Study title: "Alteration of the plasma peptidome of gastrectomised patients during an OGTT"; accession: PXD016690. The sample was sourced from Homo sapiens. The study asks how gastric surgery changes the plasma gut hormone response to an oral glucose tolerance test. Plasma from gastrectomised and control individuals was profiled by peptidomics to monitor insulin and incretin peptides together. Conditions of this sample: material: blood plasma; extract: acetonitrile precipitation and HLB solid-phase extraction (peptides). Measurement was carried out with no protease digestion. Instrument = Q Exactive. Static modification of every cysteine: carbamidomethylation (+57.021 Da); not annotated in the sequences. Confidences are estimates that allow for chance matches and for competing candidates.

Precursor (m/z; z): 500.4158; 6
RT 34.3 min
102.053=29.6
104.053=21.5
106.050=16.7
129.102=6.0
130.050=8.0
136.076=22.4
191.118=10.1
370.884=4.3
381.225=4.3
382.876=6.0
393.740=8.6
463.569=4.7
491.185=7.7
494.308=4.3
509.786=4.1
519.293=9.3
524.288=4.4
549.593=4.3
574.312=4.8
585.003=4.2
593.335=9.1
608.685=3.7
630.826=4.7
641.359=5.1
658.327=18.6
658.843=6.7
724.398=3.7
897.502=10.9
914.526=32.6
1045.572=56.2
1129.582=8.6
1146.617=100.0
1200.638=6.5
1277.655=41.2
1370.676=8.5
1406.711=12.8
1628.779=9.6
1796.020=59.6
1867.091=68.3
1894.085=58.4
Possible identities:
1. ELRIETKGQYDEEEMTMQQAKRRQ (highly likely, 90%)
PTMs: none; Molecular formula: C123H205N39O44S2; Calculated mass: 2996.4444 Da; Bond coverage: 7 of 23; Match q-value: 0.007; Observed mass: 2996.451 Da; Residues whose order the peaks leave open: E1-E5, T6-E13, Q19-Q24
Peaks accounted for: 1146.617 y9+, 1045.572 y8+, 1277.655 y10+, 914.526 y7+, 102.053 a1+, 136.076 imm(Y), 104.053 imm(M), 658.327 b11-H2O++, 1406.711 y11+, 897.502 y7-NH3+, 191.118 b3-H2O++, 519.293 b9-H2O++, 1129.582 y9-NH3+, 393.740 y6++, 130.050 y1-NH3+, 1200.638 b10-H2O+, 382.876 y9+++, 641.359 b5+, 630.826 y10-NH3++, 381.225 b3-H2O+, 494.308 b4-H2O+, 724.398 b6-H2O+